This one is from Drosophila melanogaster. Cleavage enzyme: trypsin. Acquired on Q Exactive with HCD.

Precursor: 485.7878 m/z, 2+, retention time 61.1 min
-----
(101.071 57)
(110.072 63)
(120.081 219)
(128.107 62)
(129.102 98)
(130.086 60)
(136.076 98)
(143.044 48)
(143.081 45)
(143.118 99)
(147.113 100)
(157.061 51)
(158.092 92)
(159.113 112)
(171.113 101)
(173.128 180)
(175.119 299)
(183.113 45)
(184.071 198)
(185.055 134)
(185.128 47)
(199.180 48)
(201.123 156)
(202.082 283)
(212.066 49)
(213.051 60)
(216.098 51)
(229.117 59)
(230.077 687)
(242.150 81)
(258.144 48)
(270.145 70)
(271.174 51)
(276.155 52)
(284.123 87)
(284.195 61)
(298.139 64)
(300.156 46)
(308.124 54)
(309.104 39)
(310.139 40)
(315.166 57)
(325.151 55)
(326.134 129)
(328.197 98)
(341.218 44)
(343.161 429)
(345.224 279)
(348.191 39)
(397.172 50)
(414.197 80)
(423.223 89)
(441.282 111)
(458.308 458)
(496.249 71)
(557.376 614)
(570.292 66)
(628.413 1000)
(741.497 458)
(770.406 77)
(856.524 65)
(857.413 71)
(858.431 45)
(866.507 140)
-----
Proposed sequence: NDLAVLGIR
P(correct): 0.99
Modified residues: none
Calculated monoisotopic mass: 969.5607 Da
Observed mass: 969.561 Da
Fragment annotation:
-----
(101.071 57) "n/a"
(110.072 63) "n/a"
(120.081 219) "n/a"
(128.107 62) "n/a"
(129.102 98) "n/a"
(130.086 60) "n/a"
(136.076 98) "n/a"
(143.044 48) "n/a"
(143.081 45) "n/a"
(143.118 99) "int(AV-CO)"
(147.113 100) "n/a"
(157.061 51) "n/a"
(158.092 92) "y1-NH3"
(159.113 112) "n/a"
(171.113 101) "int(AV)"
(173.128 180) "n/a"
(175.119 299) "y1"
(183.113 45) "n/a"
(184.071 198) "n/a"
(185.055 134) "n/a"
(185.128 47) "int(LA)"
(199.180 48) "n/a"
(201.123 156) "int(DL-CO)"
(202.082 283) "a2"
(212.066 49) "b2-H2O"
(213.051 60) "b2-NH3"
(216.098 51) "n/a"
(229.117 59) "int(DL)"
(230.077 687) "b2"
(242.150 81) "n/a"
(258.144 48) "n/a"
(270.145 70) "n/a"
(271.174 51) "y2-NH3"
(276.155 52) "n/a"
(284.123 87) "n/a"
(284.195 61) "int(LAV)"
(298.139 64) "n/a"
(300.156 46) "int(DLA)"
(308.124 54) "n/a"
(309.104 39) "n/a"
(310.139 40) "n/a"
(315.166 57) "a3"
(325.151 55) "b3-H2O"
(326.134 129) "b3-NH3"
(328.197 98) "y3-NH3"
(341.218 44) "int(AVLG)"
(343.161 429) "b3"
(345.224 279) "y3"
(348.191 39) "n/a"
(397.172 50) "b4-NH3"
(414.197 80) "b4"
(423.223 89) "n/a"
(441.282 111) "y4-NH3"
(458.308 458) "y4"
(496.249 71) "n/a"
(557.376 614) "y5"
(570.292 66) "n/a"
(628.413 1000) "y6"
(741.497 458) "y7"
(770.406 77) "n/a"
(856.524 65) "y8"
(857.413 71) "n/a"
(858.431 45) "n/a"
(866.507 140) "n/a"
-----